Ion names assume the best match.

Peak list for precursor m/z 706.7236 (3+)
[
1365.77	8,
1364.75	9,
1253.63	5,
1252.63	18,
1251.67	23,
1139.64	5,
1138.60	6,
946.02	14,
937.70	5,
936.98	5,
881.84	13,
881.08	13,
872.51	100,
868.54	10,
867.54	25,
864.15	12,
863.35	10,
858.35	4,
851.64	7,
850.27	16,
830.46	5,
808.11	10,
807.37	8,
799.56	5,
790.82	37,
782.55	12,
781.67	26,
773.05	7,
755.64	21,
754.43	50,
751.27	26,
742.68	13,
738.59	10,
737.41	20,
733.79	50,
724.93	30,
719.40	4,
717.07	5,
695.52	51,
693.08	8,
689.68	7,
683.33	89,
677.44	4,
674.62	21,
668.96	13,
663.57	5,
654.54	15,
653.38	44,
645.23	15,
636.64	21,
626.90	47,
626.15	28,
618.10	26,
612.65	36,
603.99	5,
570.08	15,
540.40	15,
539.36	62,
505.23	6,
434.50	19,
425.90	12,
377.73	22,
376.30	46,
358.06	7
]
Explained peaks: 376.30 y1+ +K[+229.1629] | 539.36 y2+ +Y | 653.38 y3+ +N | 754.43 y4+ +T | 377.73 y4++ | 867.54 y5+ +I | 434.50 y5++ | 645.23 y9++ | 751.27 y11++ +VI | 807.37 y12++ +I | 881.08 y13++ +F | 946.02 y14++ +E | 668.96 y15+++ +N | 358.06 b3+ +NNE | 505.23 b4+ +F | 830.46 b7+ +IVI | 1138.60 b10+ +HNG | 570.08 b10++ | 1251.67 b11+ +I | 626.15 b11++ | 1364.75 b12+ +I | 683.33 b12++ | 733.79 b13++ +T | 790.82 b14++ +N | 737.41 y4-NH3+ | 781.67 b14-H2O++ | 540.40 y2+ isotope | 654.54 y3+ isotope | 738.59 y4-NH3+ isotope | 868.54 y5+ isotope | 1139.64 b10+ isotope | 1252.63 b11+ isotope | 1365.77 b12+ isotope
Sequence: NNEFIVIHNGIITNYK[+229.1629]
Posterior probability: 99%
Modified residues: a TMT 6/10/11-plex tag on K16
Chemical formula: C94[13C]4H153N24[15N]O27
Calculated monoisotopic mass: 2117.1472 Da
Mass error: +0.8 ppm
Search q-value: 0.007
Protein: Glutamine--fructose-6-phosphate aminotransferase [isomerizing] 1 (GFPT1, Q06210)
Protein's organism: Homo sapiens

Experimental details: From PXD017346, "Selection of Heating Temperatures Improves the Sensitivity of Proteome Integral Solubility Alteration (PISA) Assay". The sample was taken from Homo sapiens. The proteins underwent trypsin digestion. The instrument in this experiment was Orbitrap Fusion; ions were fragmented by CID. Low-resolution MS/MS; allow 0.5 m/z on fragment masses.